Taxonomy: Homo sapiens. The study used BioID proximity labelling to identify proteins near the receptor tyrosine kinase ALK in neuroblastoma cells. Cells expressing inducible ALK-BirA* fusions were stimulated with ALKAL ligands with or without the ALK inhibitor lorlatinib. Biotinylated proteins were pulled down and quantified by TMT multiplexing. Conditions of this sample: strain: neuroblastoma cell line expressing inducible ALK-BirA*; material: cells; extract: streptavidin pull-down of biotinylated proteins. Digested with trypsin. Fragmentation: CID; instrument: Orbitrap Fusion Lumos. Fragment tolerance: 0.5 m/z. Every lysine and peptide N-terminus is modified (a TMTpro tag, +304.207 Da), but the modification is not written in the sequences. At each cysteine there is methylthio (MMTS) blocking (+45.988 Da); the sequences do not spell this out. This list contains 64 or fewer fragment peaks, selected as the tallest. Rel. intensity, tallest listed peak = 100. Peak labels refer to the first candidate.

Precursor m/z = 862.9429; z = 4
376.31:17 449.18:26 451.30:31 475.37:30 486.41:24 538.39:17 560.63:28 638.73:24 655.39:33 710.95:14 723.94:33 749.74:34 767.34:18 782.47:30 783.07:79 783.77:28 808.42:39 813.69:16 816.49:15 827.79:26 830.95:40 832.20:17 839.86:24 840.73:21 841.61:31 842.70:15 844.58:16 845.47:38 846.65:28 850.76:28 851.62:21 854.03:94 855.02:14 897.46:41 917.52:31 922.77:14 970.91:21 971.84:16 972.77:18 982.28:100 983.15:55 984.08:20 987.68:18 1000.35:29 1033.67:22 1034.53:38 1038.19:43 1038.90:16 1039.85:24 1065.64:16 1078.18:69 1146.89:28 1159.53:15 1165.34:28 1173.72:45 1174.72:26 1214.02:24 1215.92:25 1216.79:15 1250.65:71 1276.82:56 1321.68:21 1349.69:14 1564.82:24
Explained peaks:
  451.30 y1+ +K
  538.39 y2+ +S
  897.46 y5+ +PDF
  449.18 y5++
  1078.18 y18++
  1165.34 y20++ +SS
  845.47 b6+
  1276.82 b24++
  376.31 a1+
Leading candidate: VSSPVASGMSSPSGGSTVSFSHTLPDFSK
Estimated probability: 0.90
Lower-ranked matches: nothing close
Mods: only the fixed ones
Chemical formula: C138[13C]14H240N34[15N]4O50S
Mass error: -1.5 ppm
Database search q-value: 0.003
Protein: Tensin-1 (TNS1, Q9HBL0)
Position in protein: 1515-1543
Measured neutral mass: 3447.742 Da
Order taken from the database: V1-A6, S7-M9, P12-L24, P25-F27